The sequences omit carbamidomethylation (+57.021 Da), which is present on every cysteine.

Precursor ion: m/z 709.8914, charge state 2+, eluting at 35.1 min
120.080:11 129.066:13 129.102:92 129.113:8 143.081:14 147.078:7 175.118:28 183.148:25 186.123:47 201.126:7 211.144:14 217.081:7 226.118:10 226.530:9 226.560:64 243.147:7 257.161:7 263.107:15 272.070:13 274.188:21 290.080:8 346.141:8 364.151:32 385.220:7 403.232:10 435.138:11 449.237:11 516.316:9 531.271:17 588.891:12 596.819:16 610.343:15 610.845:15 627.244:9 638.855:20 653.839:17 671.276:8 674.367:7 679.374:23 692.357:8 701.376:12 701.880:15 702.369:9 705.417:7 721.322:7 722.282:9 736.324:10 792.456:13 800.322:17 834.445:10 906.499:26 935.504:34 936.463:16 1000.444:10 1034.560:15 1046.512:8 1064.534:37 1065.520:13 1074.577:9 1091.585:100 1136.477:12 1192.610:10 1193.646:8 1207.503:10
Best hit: AAGKGQNLYIEVR
Conf.: 99%
Could also be: none close
Calculated mass: 1417.7678 Da
Mass error: +0.3 ppm
Organism: Fervidobacterium pennivorans
Precursor neutral mass: 1417.768 Da
Specificity: one end was not made by the enzyme
Explained peaks:
m/z 1091.585: y9
m/z 175.118: y1
m/z 906.499: y7
m/z 679.374: y5
m/z 274.188: y2
m/z 638.855: y11++
m/z 1034.560: y8
m/z 610.845: y10++ 13C
m/z 701.880: parent-NH3++ 13C
m/z 610.343: y10++
m/z 143.081: b2
m/z 792.456: y6
m/z 701.376: parent-NH3++
m/z 403.232: y3
m/z 516.316: y4
m/z 129.113: imm(R)
m/z 243.147: int GKG
m/z 385.220: b5
m/z 674.367: y12++
m/z 257.161: y2-NH3

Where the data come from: The sample analysed here came from Fervidobacterium pennivorans DSM 9078. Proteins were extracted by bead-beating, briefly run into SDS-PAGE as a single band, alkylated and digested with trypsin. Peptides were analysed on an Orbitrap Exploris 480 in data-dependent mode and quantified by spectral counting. Digestion was done with trypsin. Spectrometer: Orbitrap Exploris 480.